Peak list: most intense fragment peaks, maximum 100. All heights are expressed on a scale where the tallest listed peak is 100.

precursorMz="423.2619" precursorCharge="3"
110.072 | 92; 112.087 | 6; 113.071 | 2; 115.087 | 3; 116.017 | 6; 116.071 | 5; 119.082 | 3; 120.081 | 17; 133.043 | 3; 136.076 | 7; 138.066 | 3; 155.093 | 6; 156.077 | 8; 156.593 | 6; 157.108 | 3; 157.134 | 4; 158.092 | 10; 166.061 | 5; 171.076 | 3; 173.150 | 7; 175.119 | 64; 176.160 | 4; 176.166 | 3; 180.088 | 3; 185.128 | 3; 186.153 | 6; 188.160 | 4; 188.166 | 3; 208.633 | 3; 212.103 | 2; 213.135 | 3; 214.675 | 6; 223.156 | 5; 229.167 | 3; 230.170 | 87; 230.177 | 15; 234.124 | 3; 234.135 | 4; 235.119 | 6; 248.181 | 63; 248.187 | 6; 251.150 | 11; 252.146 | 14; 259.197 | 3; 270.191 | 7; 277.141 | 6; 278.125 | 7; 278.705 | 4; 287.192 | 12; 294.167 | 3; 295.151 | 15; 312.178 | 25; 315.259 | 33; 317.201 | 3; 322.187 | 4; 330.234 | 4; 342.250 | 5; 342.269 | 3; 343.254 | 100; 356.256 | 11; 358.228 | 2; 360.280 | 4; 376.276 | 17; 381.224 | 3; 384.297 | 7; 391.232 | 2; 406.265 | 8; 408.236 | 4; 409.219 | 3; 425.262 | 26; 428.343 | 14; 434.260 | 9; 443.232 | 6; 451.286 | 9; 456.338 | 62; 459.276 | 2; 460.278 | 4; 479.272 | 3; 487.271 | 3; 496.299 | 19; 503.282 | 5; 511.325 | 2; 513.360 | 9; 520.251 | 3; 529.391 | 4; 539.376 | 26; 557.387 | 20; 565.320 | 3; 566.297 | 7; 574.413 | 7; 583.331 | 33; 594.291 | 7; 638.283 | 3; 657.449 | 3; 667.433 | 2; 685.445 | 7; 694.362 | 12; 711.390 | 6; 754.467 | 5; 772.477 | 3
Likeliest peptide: [+229.1629]-LITQSALHR (firm)
PTMs: a TMT 6/10/11-plex tag on the N-terminus; Monoisotopic mass: 1266.7611 Da; Precursor mass error: +2.2 ppm; Bonds covered: 8 of 8; Measured neutral mass: 1266.764 Da; Order not shown by the fragments: none
Marked peaks: 175.119 is y1; 312.178 is y2; 156.593 is y2^2+; 425.262 is y3; 213.135 is y3^2+; 496.299 is y4; 583.331 is y5; 711.390 is y6; 343.254 is b1; 456.338 is b2; 557.387 is b3; 685.445 is b4; 772.477 is b5; 157.108 is y1-H2O; 158.092 is y1-NH3; 294.167 is y2-H2O; 295.151 is y2-NH3; 408.236 is y3-NH3; 479.272 is y4-NH3; 565.320 is y5-H2O; 694.362 is y6-NH3; 539.376 is b3-H2O; 667.433 is b4-H2O; 754.467 is b5-H2O; 315.259 is a1; 428.343 is a2; 529.391 is a3; 657.449 is a4; 157.134 is internal-AL-CO; 185.128 is internal-AL; 223.156 is internal-LH-CO; 251.150 is internal-LH; 322.187 is internal-ALH; 409.219 is internal-SALH; 110.072 is immonium H; 112.087 is immonium R-NH3; 230.170 is cleaved tag

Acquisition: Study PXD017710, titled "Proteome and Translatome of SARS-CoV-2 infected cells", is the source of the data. Source species: Homo sapiens. Sample conditions: run type: fraction series; material: cells; fraction: 8. The digesting enzyme was trypsin. Acquisition: HCD on Q Exactive HF.